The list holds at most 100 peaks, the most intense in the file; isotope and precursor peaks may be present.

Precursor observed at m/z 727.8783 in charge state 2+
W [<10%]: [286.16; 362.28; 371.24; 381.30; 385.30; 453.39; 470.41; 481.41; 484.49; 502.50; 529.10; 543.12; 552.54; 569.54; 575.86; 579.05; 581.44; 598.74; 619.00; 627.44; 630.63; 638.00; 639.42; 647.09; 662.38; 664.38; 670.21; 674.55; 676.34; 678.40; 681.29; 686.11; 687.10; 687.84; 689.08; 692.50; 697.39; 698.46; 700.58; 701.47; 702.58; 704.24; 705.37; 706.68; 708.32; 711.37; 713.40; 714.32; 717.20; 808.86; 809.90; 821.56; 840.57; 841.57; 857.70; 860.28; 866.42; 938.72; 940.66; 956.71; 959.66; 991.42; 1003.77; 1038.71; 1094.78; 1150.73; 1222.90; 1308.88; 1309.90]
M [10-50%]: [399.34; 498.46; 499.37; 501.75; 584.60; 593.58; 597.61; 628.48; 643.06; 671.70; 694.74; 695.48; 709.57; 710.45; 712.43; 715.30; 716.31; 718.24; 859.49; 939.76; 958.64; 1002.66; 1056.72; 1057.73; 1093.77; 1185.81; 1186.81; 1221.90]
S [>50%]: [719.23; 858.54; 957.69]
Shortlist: {"IGVEVVETEHGASK": 0.99}
Mods: none
Theoretical neutral mass: 1453.7413 Da
Mass error: +0.5 ppm
Share of listed intensity explained: 57%
Backbone bonds with an ion: 12 of 13
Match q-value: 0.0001
Residues whose order the peaks leave open: E7-T8
Fragment annotation: 957.69 y9, 858.54 y8, 719.23 parent-H2O(2+), 1056.72 y10, 958.64 y9+i, 671.70 y13(2+), 593.58 y11(2+), 499.37 y5, 859.49 y8+i, 643.06 y12(2+), 1185.81 y11, 1057.73 y10+i, 1093.77 b10, 628.48 y6, 498.46 b5, 597.61 b6, 584.60 y11-H2O(2+), 1186.81 y11+i, 1221.90 b12, 399.34 b4, 840.57 y8-H2O, 362.28 y4, 1222.90 b12+i, 1309.90 b13+i, 1308.88 b13, 1094.78 b10+i, 1038.71 y10-H2O, 938.72 b9-H2O, 381.30 b4-H2O, 569.54 a6, 598.74 b6+i, 956.71 b9, 1150.73 b11

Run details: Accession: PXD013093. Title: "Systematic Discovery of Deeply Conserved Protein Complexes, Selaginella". Organism of origin: Selaginella moellendorffii. The sample: run type: fraction series; material: green tissue; extract: native protein extract, size exclusion chromatography; fraction: SEC fraction 26. Digestion was done with trypsin. Mass spectrometer: Orbitrap Fusion Lumos. Low-resolution MS/MS; allow 0.5 m/z on fragment masses.